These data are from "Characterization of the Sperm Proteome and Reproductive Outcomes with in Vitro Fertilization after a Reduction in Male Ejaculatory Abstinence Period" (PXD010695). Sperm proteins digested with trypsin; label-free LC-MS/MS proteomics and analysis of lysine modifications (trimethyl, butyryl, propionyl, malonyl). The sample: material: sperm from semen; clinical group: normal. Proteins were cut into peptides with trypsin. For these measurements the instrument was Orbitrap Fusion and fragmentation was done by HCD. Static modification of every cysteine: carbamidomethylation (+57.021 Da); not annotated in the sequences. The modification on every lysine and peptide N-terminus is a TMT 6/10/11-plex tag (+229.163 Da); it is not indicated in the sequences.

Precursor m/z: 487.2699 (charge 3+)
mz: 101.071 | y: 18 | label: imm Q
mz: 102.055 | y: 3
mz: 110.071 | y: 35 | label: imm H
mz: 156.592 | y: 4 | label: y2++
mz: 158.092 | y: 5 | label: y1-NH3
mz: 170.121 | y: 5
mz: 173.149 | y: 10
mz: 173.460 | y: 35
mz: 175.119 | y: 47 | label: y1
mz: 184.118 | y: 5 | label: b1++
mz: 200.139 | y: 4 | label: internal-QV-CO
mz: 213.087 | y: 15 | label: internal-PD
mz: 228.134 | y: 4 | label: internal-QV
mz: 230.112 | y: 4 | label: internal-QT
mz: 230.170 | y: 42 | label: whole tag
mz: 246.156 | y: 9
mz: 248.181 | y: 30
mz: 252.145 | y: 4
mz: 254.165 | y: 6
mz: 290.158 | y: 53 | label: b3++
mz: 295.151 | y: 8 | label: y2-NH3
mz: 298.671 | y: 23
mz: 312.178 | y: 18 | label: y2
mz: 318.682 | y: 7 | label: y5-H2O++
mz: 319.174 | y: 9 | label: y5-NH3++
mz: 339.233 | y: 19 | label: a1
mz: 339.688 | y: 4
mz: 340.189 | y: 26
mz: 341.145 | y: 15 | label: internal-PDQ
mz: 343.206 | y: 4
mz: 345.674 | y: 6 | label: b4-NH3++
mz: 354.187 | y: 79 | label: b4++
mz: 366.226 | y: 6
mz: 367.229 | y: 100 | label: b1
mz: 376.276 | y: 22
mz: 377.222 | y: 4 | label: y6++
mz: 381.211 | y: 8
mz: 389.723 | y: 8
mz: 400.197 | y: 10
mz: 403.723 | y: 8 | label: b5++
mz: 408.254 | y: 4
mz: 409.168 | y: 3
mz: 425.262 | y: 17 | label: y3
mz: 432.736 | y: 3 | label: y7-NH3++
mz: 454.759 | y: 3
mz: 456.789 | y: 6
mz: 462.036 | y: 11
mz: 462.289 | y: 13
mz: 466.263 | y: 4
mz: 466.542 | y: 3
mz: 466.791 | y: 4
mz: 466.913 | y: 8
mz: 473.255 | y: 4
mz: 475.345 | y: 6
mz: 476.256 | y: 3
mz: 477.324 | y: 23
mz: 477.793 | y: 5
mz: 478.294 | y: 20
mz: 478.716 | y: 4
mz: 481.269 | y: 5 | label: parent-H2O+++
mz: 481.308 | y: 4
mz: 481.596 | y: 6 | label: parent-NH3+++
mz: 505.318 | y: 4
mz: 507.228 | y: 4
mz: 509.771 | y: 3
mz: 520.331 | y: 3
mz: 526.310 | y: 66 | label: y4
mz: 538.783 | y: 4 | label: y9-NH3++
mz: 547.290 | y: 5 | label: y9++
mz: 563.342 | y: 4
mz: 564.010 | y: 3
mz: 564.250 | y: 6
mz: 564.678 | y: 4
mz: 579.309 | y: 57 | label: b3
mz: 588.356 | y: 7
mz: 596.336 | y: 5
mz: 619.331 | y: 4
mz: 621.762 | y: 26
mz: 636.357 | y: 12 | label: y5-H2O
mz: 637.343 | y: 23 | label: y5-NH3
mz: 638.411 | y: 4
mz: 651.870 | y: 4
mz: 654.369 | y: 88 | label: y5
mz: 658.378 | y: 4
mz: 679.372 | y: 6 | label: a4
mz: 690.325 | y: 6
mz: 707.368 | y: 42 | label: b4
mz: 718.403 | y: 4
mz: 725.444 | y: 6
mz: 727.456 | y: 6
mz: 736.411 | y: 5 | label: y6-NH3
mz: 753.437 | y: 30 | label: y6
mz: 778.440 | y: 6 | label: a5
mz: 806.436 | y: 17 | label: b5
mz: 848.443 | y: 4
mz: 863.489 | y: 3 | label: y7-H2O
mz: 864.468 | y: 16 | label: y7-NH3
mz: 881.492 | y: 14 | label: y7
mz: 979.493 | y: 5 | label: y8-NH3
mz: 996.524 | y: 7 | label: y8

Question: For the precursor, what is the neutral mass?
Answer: Computed: 1458.788 Da. Method: (m/z − 1.00728) × 3.

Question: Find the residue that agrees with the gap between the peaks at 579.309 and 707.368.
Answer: The gap equals 128.059 and corresponds to glutamine (Q), which has a residue mass of 128.059.

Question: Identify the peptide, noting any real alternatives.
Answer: HPDQVQTLHR - confident